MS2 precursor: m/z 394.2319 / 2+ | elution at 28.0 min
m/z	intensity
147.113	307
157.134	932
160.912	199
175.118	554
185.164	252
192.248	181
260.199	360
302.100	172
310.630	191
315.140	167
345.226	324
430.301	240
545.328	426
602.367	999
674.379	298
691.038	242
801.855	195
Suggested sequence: IEDGLLK, almost certain, 99%
Modified residues: none
Elemental formula: C35H62N8O12
From protein: ESX-1 secretion-associated protein EspL (espL, P9WJB9)
Residues: 60-66
Taxon: Mycobacterium tuberculosis
Fragment ions: 147.113 is y1, 260.199 is y2, 302.100 is internal EDG, 430.301 is y4, 545.328 is y5, 674.379 is y6

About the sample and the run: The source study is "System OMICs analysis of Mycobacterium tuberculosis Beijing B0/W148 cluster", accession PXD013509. The origin of the sample is Mycobacterium tuberculosis. Experimental condition: material: cells; medium: Middlebrook 7H9 with OADC; extract: whole-cell lysate, in-gel trypsin digest. Protease for the digest: trypsin. The experiment used Q Exactive as its mass spectrometer.